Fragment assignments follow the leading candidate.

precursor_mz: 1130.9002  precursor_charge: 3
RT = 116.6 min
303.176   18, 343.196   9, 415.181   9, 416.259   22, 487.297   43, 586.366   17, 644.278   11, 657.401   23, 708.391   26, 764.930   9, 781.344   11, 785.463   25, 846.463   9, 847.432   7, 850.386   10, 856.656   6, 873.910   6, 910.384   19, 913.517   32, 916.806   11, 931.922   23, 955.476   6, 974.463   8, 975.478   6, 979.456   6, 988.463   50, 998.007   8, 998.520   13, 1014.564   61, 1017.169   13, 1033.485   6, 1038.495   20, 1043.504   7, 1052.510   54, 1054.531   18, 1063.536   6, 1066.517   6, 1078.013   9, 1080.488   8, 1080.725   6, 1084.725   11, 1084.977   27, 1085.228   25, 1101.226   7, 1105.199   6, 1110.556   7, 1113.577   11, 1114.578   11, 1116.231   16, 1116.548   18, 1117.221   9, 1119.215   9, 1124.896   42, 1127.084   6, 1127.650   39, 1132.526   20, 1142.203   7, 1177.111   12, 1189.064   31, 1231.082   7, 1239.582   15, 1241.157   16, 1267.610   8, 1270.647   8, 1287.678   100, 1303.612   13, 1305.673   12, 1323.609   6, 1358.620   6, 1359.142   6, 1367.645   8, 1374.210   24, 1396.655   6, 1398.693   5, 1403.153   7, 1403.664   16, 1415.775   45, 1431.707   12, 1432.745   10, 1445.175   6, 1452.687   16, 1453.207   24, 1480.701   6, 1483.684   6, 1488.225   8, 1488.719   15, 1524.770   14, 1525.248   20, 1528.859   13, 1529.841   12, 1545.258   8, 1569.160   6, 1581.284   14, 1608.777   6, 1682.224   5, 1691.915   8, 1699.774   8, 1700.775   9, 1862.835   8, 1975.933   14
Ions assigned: 303.18 (y2), 343.20 (b3), 415.18 (int(LGED)), 416.26 (y3), 487.30 (y4), 586.37 (y5), 644.28 (b6), 657.40 (y6), 708.39 (y12 2+), 764.93 (y13 2+), 781.34 (b7), 785.46 (y7), 846.46 (y14 2+), 850.39 (b15 2+), 910.38 (b8), 913.52 (y8), 931.92 (b16 2+), 979.46 (b17-H2O 2+), 988.46 (b17 2+), 998.01 (y17 2+), 1014.56 (y9), 1038.50 (b9), 1043.50 (b18-H2O 2+), 1052.51 (b18 2+), 1054.53 (y27 3+), 1124.90 (precursor-H2O 3+), 1127.65 (y10), 1132.53 (b19 2+), 1177.11 (y20 2+), 1189.06 (b20 2+), 1231.08 (b21-NH3 2+), 1239.58 (b21 2+), 1241.16 (y21 2+), 1267.61 (b11), 1270.65 (y11-NH3), 1287.68 (y11), 1303.61 (b22 2+), 1305.67 (y22 2+), 1359.14 (b23-NH3 2+), 1367.65 (b23 2+), 1374.21 (y23 2+), 1396.66 (b12), 1403.15 (b24 2+), 1403.66 (b24 2+ isotope), 1415.78 (y12), 1431.71 (y24 2+), 1452.69 (b25 2+), 1483.68 (b13), 1488.23 (b26 2+), 1488.72 (b26 2+ isotope), 1524.77 (y26 2+), 1528.86 (y13), 1581.28 (y27 2+), 1608.78 (b28 2+), 1691.92 (y14), 1699.77 (b15), 1700.78 (b15 isotope), 1862.84 (b16), 1975.93 (b17)
Possible identities:
* TQLGEDHEKTKESSEYLKC(cam)LTQQAVALQR: 99%
Monoisotopic mass: 3389.6885 Da
Bonds covered: 24 of 28
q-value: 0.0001
Observed mass: 3389.679 Da
Order taken from the database: T1-Q2, G4-E5, T10-K11, S14-E15

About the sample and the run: The study covers Homo sapiens and Mus musculus. Proteolytic enzyme: trypsin. Instrument for these spectra: Q Exactive.